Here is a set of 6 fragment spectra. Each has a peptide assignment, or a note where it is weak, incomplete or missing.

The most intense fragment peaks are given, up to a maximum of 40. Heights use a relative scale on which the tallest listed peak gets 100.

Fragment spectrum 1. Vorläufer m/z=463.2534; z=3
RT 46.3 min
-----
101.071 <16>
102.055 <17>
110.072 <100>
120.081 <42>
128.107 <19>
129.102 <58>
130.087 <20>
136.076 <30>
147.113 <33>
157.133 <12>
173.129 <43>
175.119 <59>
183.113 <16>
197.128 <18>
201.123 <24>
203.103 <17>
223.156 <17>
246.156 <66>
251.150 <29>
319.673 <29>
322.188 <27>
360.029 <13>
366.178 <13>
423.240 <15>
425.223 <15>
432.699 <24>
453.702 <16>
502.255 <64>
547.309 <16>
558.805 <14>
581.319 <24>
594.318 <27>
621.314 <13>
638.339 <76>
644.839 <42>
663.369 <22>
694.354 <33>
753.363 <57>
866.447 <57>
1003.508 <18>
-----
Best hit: VTAIHIDPATH(cam)R - 70%; something unlisted - 30%
Precursor neutral mass: 1386.738 Da
Fragment annotation: 110.072 -> Imm-H, 638.339 -> y5, 502.255 -> y8²⁺, 175.119 -> y1, 753.363 -> y6, 866.447 -> y7, 173.129 -> a2, 644.839 -> y11²⁺, 251.150 -> internal IH, 319.673 -> y5²⁺, 594.318 -> y10²⁺, 322.188 -> internal AIH, 201.123 -> b2, 1003.508 -> y8, 223.156 -> internal IH-CO, 183.113 -> b2-H2O, 558.805 -> y9²⁺, 366.178 -> internal HID, 621.314 -> y5-NH3

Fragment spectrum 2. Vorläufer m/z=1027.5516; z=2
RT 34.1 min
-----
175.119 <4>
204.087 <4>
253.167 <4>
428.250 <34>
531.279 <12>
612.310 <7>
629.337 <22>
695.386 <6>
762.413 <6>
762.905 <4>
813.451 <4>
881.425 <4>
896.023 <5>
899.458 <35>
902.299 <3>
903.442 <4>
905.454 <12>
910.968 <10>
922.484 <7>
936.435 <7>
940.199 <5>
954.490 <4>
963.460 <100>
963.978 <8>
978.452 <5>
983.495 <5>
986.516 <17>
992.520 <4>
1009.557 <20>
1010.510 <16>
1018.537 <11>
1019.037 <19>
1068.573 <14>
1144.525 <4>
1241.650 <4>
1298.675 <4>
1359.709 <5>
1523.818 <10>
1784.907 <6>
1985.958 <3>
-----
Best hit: LRPEAQPH(cam)PSAGPKPAESK - 40%; something unlisted - 60%
Precursor neutral mass: 2053.089 Da
Fragment annotation: 1019.037 -> parent-NH3²⁺, 986.516 -> b8, 1068.573 -> y11, 531.279 -> y5, 1018.537 -> parent-H2O²⁺, 1523.818 -> b14, 910.968 -> b17²⁺, 612.310 -> b11-H2O²⁺, 1784.907 -> y17, 762.413 -> b14²⁺, 695.386 -> b6, 1359.709 -> y13, 253.167 -> b2-NH3, 1241.650 -> b11, 813.451 -> y8, 954.490 -> b18²⁺, 1298.675 -> b12

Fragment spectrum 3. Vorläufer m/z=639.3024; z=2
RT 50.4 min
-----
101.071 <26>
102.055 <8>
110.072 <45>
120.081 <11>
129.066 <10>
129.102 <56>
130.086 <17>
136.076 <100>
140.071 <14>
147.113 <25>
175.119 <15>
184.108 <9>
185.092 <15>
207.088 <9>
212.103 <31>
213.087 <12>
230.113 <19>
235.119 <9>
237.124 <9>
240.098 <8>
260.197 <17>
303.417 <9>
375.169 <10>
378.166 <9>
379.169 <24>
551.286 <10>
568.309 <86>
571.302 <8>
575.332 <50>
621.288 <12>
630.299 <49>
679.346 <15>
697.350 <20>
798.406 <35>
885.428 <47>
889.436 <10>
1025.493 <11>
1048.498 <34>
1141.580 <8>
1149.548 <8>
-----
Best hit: QTYSTEPN(-nh3)NLK - 35%; QTYSTEPNN(-nh3)LK - 35%; something unlisted - 30%
Precursor neutral mass: 1276.590 Da
Fragment annotation, taking the likeliest candidate: 136.076 -> Imm-Y, 568.309 -> y5, 129.102 -> y1-H2O, 630.299 -> parent-H2O²⁺, 885.428 -> y8, 798.406 -> y7, 1048.498 -> y9, 212.103 -> b2-H2O, 101.071 -> a1, 147.113 -> y1, 697.350 -> y6, 230.113 -> b2, 130.086 -> y1-NH3, 260.197 -> y2, 679.346 -> y6-H2O, 213.087 -> b2-NH3, 551.286 -> y5-NH3, 375.169 -> b3-H2O, 1149.548 -> y10, 102.055 -> Imm-E

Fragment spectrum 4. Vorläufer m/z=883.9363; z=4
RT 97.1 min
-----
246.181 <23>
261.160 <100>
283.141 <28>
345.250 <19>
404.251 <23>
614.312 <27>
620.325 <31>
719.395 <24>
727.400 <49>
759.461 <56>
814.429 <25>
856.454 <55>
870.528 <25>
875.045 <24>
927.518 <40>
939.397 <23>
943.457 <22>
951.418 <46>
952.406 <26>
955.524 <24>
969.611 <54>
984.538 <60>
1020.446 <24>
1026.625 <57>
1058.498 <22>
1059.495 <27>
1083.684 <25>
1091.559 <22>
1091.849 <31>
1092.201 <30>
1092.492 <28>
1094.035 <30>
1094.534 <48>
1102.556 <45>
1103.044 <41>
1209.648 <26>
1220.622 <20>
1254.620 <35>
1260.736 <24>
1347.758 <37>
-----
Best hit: LFVGGLNFNTDEQALEDHFSSFGPISEVVVVK with a potassium ion in place of a proton (+37.956 Da) (unlocalised) - 40%; something unlisted - 60%
Precursor neutral mass: 3531.716 Da
Fragment annotation: 261.160 -> b2, 1026.625 -> y10, 759.461 -> y7, 969.611 -> y9, 1347.758 -> y13, 1260.736 -> y12, 246.181 -> y2, 1058.498 -> y29³⁺, 345.250 -> y3

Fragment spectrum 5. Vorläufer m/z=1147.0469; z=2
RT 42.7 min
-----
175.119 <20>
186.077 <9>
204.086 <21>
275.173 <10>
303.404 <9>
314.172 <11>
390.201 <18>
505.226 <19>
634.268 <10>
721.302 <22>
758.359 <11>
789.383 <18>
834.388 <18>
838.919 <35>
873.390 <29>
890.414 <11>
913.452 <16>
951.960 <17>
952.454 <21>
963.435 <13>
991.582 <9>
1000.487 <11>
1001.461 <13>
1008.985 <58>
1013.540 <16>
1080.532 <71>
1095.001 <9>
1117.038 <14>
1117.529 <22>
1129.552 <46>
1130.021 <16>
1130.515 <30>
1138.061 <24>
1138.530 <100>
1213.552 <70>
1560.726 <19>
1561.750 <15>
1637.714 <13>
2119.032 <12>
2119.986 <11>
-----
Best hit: FENPEVPREDQQQQHQQR - 90%
PTMs: none; Mass error: +7.0 ppm; Protein match: Double-strand-break repair protein rad21 homolog (RAD21, O60216); Precursor neutral mass: 2292.079 Da
Fragment annotation: 1138.530 -> parent-NH3²⁺, 1080.532 -> y8, 1213.552 -> b10, 1008.985 -> y16²⁺, 838.919 -> y13²⁺, 952.454 -> y15²⁺+i, 175.119 -> y1, 1560.726 -> y12-NH3, 789.383 -> y12²⁺, 951.960 -> y15²⁺, 1000.487 -> y16-NH3²⁺

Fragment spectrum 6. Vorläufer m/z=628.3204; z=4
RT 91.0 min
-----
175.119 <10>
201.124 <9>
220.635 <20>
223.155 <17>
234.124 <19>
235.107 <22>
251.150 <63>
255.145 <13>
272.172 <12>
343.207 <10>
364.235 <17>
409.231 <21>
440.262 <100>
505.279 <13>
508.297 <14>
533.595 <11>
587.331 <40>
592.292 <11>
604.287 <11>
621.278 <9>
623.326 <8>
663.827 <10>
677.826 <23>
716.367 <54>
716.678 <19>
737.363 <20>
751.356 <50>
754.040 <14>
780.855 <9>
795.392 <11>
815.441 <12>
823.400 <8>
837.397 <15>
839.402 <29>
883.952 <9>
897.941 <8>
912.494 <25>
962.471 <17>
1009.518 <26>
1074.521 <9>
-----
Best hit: LHLSGIDANPNALFPPVEFPAPR plus a calcium ion in place of two protons (+37.947 Da), site not determined - 90%
Protein match: Fatty acid synthase (FASN, P49327); Precursor neutral mass: 2509.252 Da
Fragment annotation: 440.262 -> y4, 251.150 -> b2, 716.367 -> y6, 751.356 -> b14²⁺, 587.331 -> y5, 839.402 -> b16-H2O²⁺, 912.494 -> y8, 677.826 -> b13²⁺, 220.635 -> y4²⁺, 223.155 -> a2, 962.471 -> b18²⁺, 364.235 -> b3, 255.145 -> y2-NH3, 505.279 -> y9²⁺, 272.172 -> y2, 815.441 -> y7, 175.119 -> y1, 343.207 -> y3, 201.124 -> internal LS, 621.278 -> b12²⁺, 897.941 -> b17²⁺

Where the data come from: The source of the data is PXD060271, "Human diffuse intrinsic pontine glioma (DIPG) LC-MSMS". Material from Homo sapiens was analysed. Whole cell lysates pulled down with anti-Flag affinity gel; eluates run on SDS-PAGE, Coomassie-stained, all bands excised and in-gel digested; LC-MS/MS on Q Exactive HF; proteins searched against human UniProt at 1% FDR. The sample: material: cells; extract: anti-Flag immunoprecipitation. Proteins were proteolysed with trypsin. How were the spectra acquired? On Q Exactive HF, using HCD.